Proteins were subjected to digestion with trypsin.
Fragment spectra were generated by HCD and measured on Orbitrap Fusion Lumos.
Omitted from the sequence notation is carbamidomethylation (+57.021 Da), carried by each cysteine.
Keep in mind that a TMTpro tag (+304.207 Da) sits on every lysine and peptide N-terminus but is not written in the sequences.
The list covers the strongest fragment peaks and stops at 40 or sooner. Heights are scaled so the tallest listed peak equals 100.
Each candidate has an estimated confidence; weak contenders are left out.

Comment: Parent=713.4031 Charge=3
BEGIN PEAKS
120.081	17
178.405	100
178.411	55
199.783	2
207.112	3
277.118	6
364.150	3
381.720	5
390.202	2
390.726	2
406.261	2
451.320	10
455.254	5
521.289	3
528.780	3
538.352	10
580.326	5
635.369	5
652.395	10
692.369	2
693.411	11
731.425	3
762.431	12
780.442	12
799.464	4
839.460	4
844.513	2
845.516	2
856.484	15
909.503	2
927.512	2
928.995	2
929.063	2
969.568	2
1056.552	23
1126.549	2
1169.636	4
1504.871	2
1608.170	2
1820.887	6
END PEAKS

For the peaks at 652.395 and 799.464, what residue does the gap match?
A gap of 147.069 fits phenylalanine (F), residue mass 147.068.

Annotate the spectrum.
- 451.320: y1
- 538.352: y2
- 652.395: y3
- 799.464: y4
- 856.484: y5
- 969.568: y6
- 406.261: b1
- 580.326: b3
- 693.411: b4
- 780.442: b5
- 927.512: b6
- 1056.552: b7
- 1169.636: b8
- 635.369: y3-NH3
- 839.460: y5-NH3
- 762.431: b5-H2O
- 909.503: b6-H2O
- 277.118: int FE
- 364.150: int SFE
- 390.202: int FEI
- 120.081: F immonium

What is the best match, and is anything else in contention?
TSSISFEILGFNSK
Confidence: high

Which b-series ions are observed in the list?
b1, b3, b4, b5, b6, b7 and b8.

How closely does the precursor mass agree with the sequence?
The calculated value is m/z 713.4045, and the resulting error is -1.9 ppm.